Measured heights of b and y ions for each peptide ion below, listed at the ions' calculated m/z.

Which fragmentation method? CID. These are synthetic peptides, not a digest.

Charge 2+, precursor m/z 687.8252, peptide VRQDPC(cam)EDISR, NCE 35
256.177	3	b2
262.151	1	y2
310.156	1	y5++
375.235	17	y3
378.677	1	b6++
384.235	2	b3
390.171	1	y6++
438.698	1	y7++
443.198	1	b7++
490.262	5	y4
496.211	1	y8++
499.262	85	b4
557.253	1	b9++
560.240	1	y9++
596.315	1	b5
600.769	1	b10++
619.305	1	y5
638.291	3	y10++
756.346	1	b6
779.335	1	y6
876.388	100	y7
885.388	5	b7
991.415	2	y8
1000.415	25	b8
1113.499	3	b9
1119.474	3	y9
1200.531	2	b10

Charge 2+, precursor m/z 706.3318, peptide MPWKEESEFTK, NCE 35
229.101	1	b2
248.160	4	y2
306.155	1	y5++
370.677	1	y6++
395.229	11	y3
415.180	21	b3
499.245	4	y8++
509.221	1	b8++
524.271	4	y4
543.275	9	b4
592.285	63	y9++
611.304	18	y5
633.279	2	b10++
640.812	100	y10++
672.317	5	b5
740.346	16	y6
801.360	10	b6
869.389	71	y7
888.392	3	b7
997.484	37	y8
1017.435	12	b8
1164.503	11	b9
1183.563	25	y9
1265.551	10	b10
1280.616	10	y10

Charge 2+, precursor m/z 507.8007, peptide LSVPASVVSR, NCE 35
175.119	1	y1
201.123	3	b2
262.151	2	y2
274.164	1	y5++
300.192	7	b3
309.682	1	y6++
358.208	26	y7++
361.219	2	y3
397.245	1	b4
407.743	24	y8++
451.259	1	y9++
460.288	1	y4
468.282	1	b5
547.320	3	y5
555.314	1	b6
618.357	2	y6
654.382	1	b7
715.410	100	y7
753.451	1	b8
814.478	7	y8
840.483	1	b9
901.510	1	y9

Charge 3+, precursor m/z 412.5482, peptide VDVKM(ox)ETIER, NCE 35
175.119	2	y1
209.126	2	y3++
215.103	17	b2
259.650	2	y4++
295.154	1	b5++
304.162	8	y2
314.171	2	b3
359.676	2	b6++
397.689	2	y6++
417.246	10	y3
442.266	1	b4
461.737	14	y7++
466.742	1	b8++
511.271	100	y8++
518.293	3	y4
531.263	1	b9++
568.784	66	y9++
647.336	1	y5
718.344	1	b6
794.371	1	y6
819.392	1	b7

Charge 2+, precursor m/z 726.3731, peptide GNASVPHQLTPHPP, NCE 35
213.123	7	y2
243.109	1	b3
330.141	1	b4
332.164	1	b7++
350.182	4	y3
395.216	1	y7++
396.193	1	b8++
429.209	5	b5
447.235	7	y4
463.746	3	y8++
503.259	4	b10++
512.272	20	y9++
526.262	1	b6
548.283	13	y5
551.786	1	b11++
561.806	3	y10++
605.322	4	y11++
620.315	8	b12++
640.841	4	y12++
661.367	5	y6
663.321	3	b7
668.841	10	b13++
789.425	3	y7
791.379	4	b8
904.464	19	b9
926.484	3	y8
1005.511	17	b10
1023.537	100	y9
1102.564	1	b11
1122.605	2	y10
1209.637	1	y11
1239.623	39	b12
1280.675	1	y12

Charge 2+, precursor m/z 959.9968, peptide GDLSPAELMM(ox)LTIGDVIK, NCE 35
286.140	1	b3
359.265	3	y3
373.172	4	b4
470.225	3	b5
474.292	8	y4
503.286	1	y9++
531.314	21	y5
541.262	3	b6
625.348	2	y11++
644.398	9	y6
670.304	6	b7
725.388	1	y13++
745.445	23	y7
773.915	100	y14++
783.388	6	b8
817.431	23	y15++
858.529	13	y8
873.973	11	y16++
914.429	3	b9
931.486	7	y17++
1005.565	1	y9
1061.464	5	b10
1136.605	15	y10
1174.548	8	b11
1249.689	18	y11
1275.596	5	b12
1378.732	7	y12
1388.680	8	b13
1445.701	4	b14
1449.769	3	y13
1546.822	21	y14
1560.728	2	b15
1659.797	2	b16
1746.938	1	y16
1772.881	4	b17

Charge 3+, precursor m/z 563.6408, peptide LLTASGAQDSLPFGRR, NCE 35
227.175	12	b2
268.159	1	y4++
316.685	1	y5++
328.223	3	b3
331.220	1	y2
373.227	1	y6++
388.242	1	y3
399.260	2	b4
416.743	2	y7++
474.257	1	y8++
486.292	4	b5
535.310	1	y4
538.286	1	y9++
543.314	9	b6
573.804	2	y10++
602.315	15	y11++
614.351	2	b7
645.831	26	y12++
681.350	16	y13++
731.873	100	y14++
745.447	1	y6
944.468	1	b10
947.506	1	y8
1057.552	1	b11

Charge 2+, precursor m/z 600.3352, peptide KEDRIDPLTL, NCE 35
233.150	7	y2
258.145	3	b2
321.682	1	b5++
346.234	1	y3
373.172	4	b3
379.196	1	b6++
414.253	1	y7++
443.286	31	y4
484.264	26	b8++
529.273	5	b4
534.788	100	b9++
536.288	8	y9++
558.313	4	y5
642.357	3	b5
671.397	2	y6
757.384	56	b6
827.499	9	y7
854.437	2	b7
942.525	7	y8
967.521	11	b8
1068.568	2	b9
1071.568	7	y9

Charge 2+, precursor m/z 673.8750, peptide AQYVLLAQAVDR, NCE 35
200.103	7	b2
290.146	25	y2
330.177	1	y6++
363.166	25	b3
386.719	1	y7++
389.214	26	y3
443.261	1	y8++
460.251	44	y4
462.235	22	b4
492.795	1	y9++
574.327	9	y10++
575.319	40	b5
588.310	60	y5
638.356	3	y11++
659.347	100	y6
688.403	39	b6
759.440	47	b7
772.431	72	y7
885.515	70	y8
887.499	29	b8
958.536	29	b9
984.584	33	y9
1057.604	40	b10
1147.647	44	y10
1172.631	8	b11

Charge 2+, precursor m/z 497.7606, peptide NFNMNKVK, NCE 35
147.113	5	y1
246.181	7	y2
262.119	12	b2
310.183	1	y5++
367.205	3	y6++
374.276	3	y3
375.174	1	b6++
376.162	9	b3
424.708	3	b7++
440.739	31	y7++
488.319	100	y4
507.202	2	b4
619.360	15	y5
621.245	3	b5
733.403	44	y6
749.340	5	b6
848.408	22	b7
880.471	3	y7

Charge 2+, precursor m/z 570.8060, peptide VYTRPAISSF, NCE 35
166.086	7	y1
253.118	20	y2
263.139	13	b2
309.174	1	b5++
340.150	29	y3
344.692	1	b6++
364.187	3	b3
389.216	1	y7++
401.235	3	b7++
439.740	1	y8++
444.751	5	b8++
453.234	5	y4
488.267	47	b9++
520.288	24	b4
521.272	8	y9++
524.271	1	y5
617.341	1	b5
621.324	23	y6
688.378	10	b6
777.425	6	y7
801.462	100	b7
878.473	43	y8
888.494	30	b8
975.526	19	b9
1041.536	2	y9